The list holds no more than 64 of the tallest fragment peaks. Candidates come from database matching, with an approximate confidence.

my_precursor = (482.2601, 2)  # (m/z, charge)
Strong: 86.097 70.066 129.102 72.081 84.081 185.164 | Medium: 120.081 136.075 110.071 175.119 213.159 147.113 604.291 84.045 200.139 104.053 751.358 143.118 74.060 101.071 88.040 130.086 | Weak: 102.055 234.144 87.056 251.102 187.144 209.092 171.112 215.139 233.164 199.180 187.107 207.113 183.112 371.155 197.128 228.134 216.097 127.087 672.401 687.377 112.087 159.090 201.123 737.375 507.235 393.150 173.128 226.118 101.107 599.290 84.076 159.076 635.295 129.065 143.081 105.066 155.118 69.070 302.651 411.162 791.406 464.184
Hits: {"VIFPTGDSK": "confident"}
Monoisotopic mass: 962.5073 Da
Error: -1.7 ppm
Explained intensity: 66%
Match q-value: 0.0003
Precursor neutral mass: 962.506 Da
Residues whose order the peaks leave open: V1-I2, T5-D7
Ion assignments:
  147.113 y1 +K
  234.144 y2 +S
  507.235 y5 +TGD
  604.291 y6 +P
  302.651 y6^2
  751.358 y7 +F
  213.159 b2 +VI
  129.102 y1-H2O
  130.086 y1-NH3
  185.164 a2
  159.076 TG internal
  371.155 PTGD internal
  70.066 Imm-P
  72.081 Imm-V
  74.060 Imm-T
  84.081 Imm-K-NH3
  86.097 Imm-L/I
  88.040 Imm-D
  101.107 Imm-K
  120.081 Imm-F

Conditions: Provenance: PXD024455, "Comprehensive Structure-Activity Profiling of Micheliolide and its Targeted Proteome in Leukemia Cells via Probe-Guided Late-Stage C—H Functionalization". In terms of species, the sample is from Homo sapiens. Sample details: strain: M9-ENL1; material: cell lysate; extract: neutravidin pull-down with biotinylated micheliolide probe. The sample was digested using trypsin. Mass spectrometer Q Exactive Plus, fragmentation HCD.